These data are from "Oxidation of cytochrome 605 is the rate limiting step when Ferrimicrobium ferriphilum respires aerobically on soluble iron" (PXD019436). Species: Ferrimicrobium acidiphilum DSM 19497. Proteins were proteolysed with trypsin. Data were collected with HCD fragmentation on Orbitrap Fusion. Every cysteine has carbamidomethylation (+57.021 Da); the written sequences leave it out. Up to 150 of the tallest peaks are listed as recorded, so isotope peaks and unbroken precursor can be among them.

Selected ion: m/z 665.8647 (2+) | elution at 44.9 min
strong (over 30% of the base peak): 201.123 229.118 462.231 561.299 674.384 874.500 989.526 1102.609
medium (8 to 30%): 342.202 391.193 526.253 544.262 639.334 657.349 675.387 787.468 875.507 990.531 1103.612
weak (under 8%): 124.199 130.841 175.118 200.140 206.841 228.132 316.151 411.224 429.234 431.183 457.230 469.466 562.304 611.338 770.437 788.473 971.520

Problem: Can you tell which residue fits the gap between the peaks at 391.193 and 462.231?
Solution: Here the gap is 71.038, a match for alanine (A) with its residue mass of 71.037.

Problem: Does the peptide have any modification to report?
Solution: No reportable modification.

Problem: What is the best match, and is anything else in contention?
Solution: DLIDSILVATDR [near certain, 99%]

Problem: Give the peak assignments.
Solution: 989.53 (y(9)) | 674.38 (y(6)) | 229.12 (b(2)) | 561.30 (y(5)) | 462.23 (y(4)) | 1102.61 (y(10)) | 874.50 (y(8)) | 201.12 (a(2)) | 990.53 (y(9) iso1) | 787.47 (y(7)) | 1103.61 (y(10) iso1) | 526.25 (b(5)-H2O) | 342.20 (b(3)) | 675.39 (y(6) iso1) | 391.19 (y(3)) | 657.35 (b(6)) | 544.26 (b(5)) | 639.33 (b(6)-H2O) | 875.51 (y(8) iso1) | 457.23 (b(4)) | 770.44 (b(7)) | 971.52 (y(9)-H2O) | 429.23 (a(4)) | 562.30 (y(5) iso1) | 788.47 (y(7) iso1) | 316.15 (internal IDS) | 175.12 (y(1))

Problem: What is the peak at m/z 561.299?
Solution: m/z 561.299, ion y(5), the last 5 residues (VATDR), charge 1+.

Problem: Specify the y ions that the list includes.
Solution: y1, y3, y4, y5, y6, y7, y8, y9 and y10.